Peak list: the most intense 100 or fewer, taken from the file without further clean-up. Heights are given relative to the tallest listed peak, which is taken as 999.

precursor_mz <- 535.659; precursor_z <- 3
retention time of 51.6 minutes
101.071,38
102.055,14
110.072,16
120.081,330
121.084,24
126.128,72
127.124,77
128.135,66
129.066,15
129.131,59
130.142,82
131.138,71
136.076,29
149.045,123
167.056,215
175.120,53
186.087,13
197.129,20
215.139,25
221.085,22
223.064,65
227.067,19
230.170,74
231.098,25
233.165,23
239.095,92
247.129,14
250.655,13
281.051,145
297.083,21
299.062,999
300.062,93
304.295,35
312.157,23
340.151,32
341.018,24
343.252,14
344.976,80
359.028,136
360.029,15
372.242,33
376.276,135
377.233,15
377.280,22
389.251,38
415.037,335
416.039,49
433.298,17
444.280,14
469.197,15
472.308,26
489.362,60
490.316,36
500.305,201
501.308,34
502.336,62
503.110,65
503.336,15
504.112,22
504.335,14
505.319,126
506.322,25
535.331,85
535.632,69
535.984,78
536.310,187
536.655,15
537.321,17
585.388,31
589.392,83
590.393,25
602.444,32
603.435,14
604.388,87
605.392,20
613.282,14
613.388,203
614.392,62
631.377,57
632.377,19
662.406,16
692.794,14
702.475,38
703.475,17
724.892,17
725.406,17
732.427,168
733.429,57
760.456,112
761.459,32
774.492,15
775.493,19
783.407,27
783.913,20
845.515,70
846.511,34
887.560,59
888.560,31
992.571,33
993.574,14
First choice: [TMT6plex]-AAQIFITELTLR - 99%
Calculated monoisotopic mass: 1603.9500 Da | Matched intensity: 34% | Cleavages seen: 9 of 11 | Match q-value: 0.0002 | From protein: Nuclear transcription factor Y subunit gamma (Nfyc, Q62725) | Residues: 72-83 | Taxon: Rattus norvegicus | Order not shown by the fragments: A1-A2, T10-L11
Peak annotations: Imm-Q 101.071; Imm-E 102.055; Imm-F 120.081; Imm-F+i 121.084; reporter 126.128; reporter 127.124; reporter 128.135; reporter 129.131; reporter 130.142; reporter 131.138; y1 175.120; tag ion 230.170; b2 372.242; y3 389.251; a3 472.308; b3 500.305; b3+i 501.308; y4 502.336; y4+i 503.336; b4 613.388; b4+i 614.392; y5 631.377; y5+i 632.377; y6 732.427; y6+i 733.429; b5 760.456; b5+i 761.459; y7 845.515; y7+i 846.511; y8 992.571; y8+i 993.574

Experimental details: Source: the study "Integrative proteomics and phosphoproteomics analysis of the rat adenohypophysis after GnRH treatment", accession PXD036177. Sample species: Rattus norvegicus. Sample details: material: adenohypophysis; multiplexed conditions: negative control and GnRH (gonadorelin) treated. Peptides were produced with trypsin as the protease. Instrument: Q Exactive HF; fragmentation: HCD.